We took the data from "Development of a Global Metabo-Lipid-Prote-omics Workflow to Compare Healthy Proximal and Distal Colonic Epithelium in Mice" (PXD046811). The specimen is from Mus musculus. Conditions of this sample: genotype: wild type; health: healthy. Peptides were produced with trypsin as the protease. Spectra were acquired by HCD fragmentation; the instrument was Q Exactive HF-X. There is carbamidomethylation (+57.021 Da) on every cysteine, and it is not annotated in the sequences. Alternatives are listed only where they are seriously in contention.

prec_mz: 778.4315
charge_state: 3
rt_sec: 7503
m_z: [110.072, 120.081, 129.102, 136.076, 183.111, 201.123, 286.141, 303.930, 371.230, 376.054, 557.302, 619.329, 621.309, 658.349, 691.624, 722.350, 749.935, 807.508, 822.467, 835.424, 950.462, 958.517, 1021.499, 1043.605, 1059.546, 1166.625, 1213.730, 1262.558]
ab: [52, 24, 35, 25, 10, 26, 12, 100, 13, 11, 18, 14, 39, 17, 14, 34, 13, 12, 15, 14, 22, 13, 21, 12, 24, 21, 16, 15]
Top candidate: LKLTPVDYLLGVADLTGELM[Oxidation]R (prob. 90%)
Chemical formula: C105H177N25O32S
Calculated monoisotopic mass: 2332.2712 Da
Precursor error: +0.6 ppm
Explained intensity: 38%
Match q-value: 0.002
Source protein: Translin-associated protein X (Tsnax, Q9QZE7)
Protein's organism: Mus musculus
Observed mass: 2332.273 Da
Labelled peaks:
136.076	Y immonium
286.141	internal-VAD
557.302	y5-CH4SO
621.309	y5
658.349	y6-CH4SO
722.350	y6
749.935	b14++
835.424	y7
950.462	y8
1021.499	y9
1043.605	b9
1213.730	b11